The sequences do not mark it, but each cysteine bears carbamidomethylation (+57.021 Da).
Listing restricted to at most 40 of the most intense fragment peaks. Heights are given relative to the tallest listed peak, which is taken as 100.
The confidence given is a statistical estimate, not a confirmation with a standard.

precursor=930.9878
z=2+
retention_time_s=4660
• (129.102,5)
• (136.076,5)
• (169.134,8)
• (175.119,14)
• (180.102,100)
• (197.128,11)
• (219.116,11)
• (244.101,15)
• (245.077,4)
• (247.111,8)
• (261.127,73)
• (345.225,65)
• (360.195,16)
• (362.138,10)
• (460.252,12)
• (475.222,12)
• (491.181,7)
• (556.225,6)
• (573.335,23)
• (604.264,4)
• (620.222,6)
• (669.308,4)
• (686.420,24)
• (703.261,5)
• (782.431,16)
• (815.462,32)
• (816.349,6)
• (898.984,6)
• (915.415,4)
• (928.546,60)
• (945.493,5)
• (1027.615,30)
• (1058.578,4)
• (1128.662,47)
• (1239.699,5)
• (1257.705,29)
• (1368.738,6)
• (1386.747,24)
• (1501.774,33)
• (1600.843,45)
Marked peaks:
- 175.12: y1
- 197.13: b2-CH4SO
- 219.12: internal-M(ox)V-CO
- 245.08: internal-DE
- 247.11: internal-M(ox)V
- 261.13: b2
- 345.23: y3
- 360.20: b3
- 362.14: internal-M(ox)VD
- 460.25: y4
- 475.22: b4
- 491.18: internal-M(ox)VDE
- 573.34: y5
- 604.26: b5
- 669.31: b6-CH4SO
- 686.42: y6
- 815.46: y7
- 816.35: b7-H2O
- 898.98: precursor-CH4SO^2
- 915.42: b8-H2O
- 928.55: y8
- 1027.62: y9
- 1128.66: y10
- 1239.70: y11-H2O
- 1257.71: y11
- 1368.74: y12-H2O
- 1386.75: y12
- 1501.77: y13
- 1600.84: y14
Proposed peptides: {"IM(ox)VDEETVLEILDGIR": "99%"}
Elemental formula: C80H137N19O29S
Calculated mass: 1859.9550 Da
Bonds covered: 13 of 15
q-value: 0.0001
Protein match: ATPase (GQ588_05535, A0A857DIX7)
Taxon: Dehalobacter restrictus
Observed mass: 1859.961 Da

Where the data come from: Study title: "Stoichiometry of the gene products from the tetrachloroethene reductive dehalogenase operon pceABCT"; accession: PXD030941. Sampled organism(s): Dehalobacter restrictus. The digesting enzyme was trypsin. Setup: Orbitrap Exploris 480, HCD.